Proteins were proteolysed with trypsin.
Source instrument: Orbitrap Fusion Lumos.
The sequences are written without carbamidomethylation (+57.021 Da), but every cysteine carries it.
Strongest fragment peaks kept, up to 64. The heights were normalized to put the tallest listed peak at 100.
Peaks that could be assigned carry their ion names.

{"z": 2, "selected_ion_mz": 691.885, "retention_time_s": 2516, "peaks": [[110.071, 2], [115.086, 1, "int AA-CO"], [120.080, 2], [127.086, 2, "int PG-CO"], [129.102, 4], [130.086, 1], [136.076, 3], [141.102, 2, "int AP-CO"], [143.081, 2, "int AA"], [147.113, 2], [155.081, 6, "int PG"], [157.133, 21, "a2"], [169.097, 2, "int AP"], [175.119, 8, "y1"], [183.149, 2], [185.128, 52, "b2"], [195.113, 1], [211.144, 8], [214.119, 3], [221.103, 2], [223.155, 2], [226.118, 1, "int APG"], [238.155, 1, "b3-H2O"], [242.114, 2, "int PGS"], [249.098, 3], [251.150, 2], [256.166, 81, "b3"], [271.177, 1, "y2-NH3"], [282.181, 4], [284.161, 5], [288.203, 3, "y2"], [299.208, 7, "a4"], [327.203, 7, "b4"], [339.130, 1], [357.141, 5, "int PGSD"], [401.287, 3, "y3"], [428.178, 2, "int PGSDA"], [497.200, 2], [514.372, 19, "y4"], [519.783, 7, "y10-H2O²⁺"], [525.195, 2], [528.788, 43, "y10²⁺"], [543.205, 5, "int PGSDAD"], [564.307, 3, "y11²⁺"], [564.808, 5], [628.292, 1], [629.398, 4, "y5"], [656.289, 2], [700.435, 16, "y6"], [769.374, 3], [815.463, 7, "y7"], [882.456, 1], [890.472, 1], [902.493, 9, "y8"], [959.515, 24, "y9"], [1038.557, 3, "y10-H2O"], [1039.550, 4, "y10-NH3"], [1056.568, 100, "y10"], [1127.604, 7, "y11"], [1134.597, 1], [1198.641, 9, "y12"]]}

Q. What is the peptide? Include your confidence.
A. ALAAPGSDADLILR
ID confidence: high, 99%

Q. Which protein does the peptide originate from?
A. Polysaccharide biosynthesis/export protein (PIOMA14_I_0091, A0A0S3UGE9), residues 750 to 763 (shared; other genes: 12).

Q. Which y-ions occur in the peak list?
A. y1, y2, y3, y4, y5, y6, y7, y8, y9, y10, y11 and y12.

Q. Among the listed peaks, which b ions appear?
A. b2, b3 and b4.

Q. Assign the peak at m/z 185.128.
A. Ion: b2. m/z: 185.128. Corresponds to the first 2 residues (AL), charge 1+.